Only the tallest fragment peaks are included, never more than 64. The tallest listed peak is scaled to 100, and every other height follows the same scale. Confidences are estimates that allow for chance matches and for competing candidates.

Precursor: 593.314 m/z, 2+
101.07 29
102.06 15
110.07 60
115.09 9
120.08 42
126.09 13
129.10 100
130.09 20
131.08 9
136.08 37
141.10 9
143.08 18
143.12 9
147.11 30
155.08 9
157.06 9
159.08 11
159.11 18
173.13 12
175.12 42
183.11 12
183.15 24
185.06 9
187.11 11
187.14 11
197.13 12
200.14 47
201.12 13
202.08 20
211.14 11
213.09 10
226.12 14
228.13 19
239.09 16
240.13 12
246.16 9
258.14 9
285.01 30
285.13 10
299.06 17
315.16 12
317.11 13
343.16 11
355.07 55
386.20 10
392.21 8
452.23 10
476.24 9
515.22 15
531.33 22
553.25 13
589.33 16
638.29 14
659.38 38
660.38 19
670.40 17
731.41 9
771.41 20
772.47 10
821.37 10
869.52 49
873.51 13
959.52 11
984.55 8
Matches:
1. SNDPIQTAIAR (99%)
PTMs: none | Calculated monoisotopic mass: 1184.6149 Da | Intensity explained: 20% | Backbone bonds with an ion: 7 of 10 | Precursor neutral mass: 1184.613 Da | Termini: one end was not made by the enzyme
Fragment annotation:
101.07 29 imm Q
102.06 15 unknown
110.07 60 unknown
115.09 9 unknown
120.08 42 unknown
126.09 13 unknown
129.10 100 unknown
130.09 20 unknown
131.08 9 unknown
136.08 37 unknown
141.10 9 unknown
143.08 18 unknown
143.12 9 unknown
147.11 30 unknown
155.08 9 unknown
157.06 9 unknown
159.08 11 unknown
159.11 18 unknown
173.13 12 unknown
175.12 42 y1
183.11 12 unknown
183.15 24 unknown
185.06 9 b2-NH3
187.11 11 unknown
187.14 11 unknown
197.13 12 unknown
200.14 47 unknown
201.12 13 unknown
202.08 20 b2
211.14 11 unknown
213.09 10 unknown
226.12 14 unknown
228.13 19 unknown
239.09 16 unknown
240.13 12 unknown
246.16 9 y2
258.14 9 unknown
285.01 30 unknown
285.13 10 unknown
299.06 17 unknown
315.16 12 unknown
317.11 13 b3
343.16 11 unknown
355.07 55 unknown
386.20 10 unknown
392.21 8 unknown
452.23 10 unknown
476.24 9 unknown
515.22 15 unknown
531.33 22 y5
553.25 13 unknown
589.33 16 unknown
638.29 14 unknown
659.38 38 y6
660.38 19 unknown
670.40 17 unknown
731.41 9 unknown
771.41 20 unknown
772.47 10 y7
821.37 10 unknown
869.52 49 y8
873.51 13 unknown
959.52 11 unknown
984.55 8 y9

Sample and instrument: This one is from Drosophila melanogaster. Enzyme: trypsin. The instrument was Q Exactive, and the fragmentation method was HCD.